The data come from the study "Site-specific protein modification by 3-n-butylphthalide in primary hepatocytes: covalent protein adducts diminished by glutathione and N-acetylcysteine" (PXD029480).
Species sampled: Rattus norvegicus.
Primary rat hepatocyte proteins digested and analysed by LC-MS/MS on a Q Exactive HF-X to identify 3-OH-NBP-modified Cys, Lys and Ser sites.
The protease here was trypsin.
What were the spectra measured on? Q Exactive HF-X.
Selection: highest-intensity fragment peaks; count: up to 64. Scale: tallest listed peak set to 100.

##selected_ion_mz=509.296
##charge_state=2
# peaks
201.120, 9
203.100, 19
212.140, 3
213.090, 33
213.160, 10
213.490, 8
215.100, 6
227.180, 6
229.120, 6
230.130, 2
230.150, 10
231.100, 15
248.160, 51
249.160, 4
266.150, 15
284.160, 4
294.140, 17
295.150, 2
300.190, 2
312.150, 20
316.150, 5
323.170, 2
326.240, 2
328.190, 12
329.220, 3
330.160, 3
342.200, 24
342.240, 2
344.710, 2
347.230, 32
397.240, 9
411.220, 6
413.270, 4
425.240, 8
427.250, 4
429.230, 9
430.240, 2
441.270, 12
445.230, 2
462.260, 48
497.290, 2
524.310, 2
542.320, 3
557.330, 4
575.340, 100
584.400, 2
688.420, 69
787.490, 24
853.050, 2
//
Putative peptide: ETVILDVTK
Conf.: firm
Mods: none | Intensity explained: 80% | Bond coverage: 6 of 8 | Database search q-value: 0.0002 | Specificity: one end was not made by the enzyme
Fragment assignments: 203.100 = a2; 213.090 = b2-H2O; 213.160 = int VI; 215.100 = int DV; 229.120 = int LD; 230.150 = y2-H2O; 231.100 = b2; 248.160 = y2; 312.150 = b3-H2O; 316.150 = int DVT; 329.220 = y3-H2O; 330.160 = b3; 342.200 = int ILD; 344.710 = y6²⁺; 347.230 = y3; 425.240 = b4-H2O; 429.230 = int LDVT; 441.270 = int VILD; 445.230 = y4-NH3; 462.260 = y4; 557.330 = y5-H2O; 575.340 = y5; 688.420 = y6; 787.490 = y7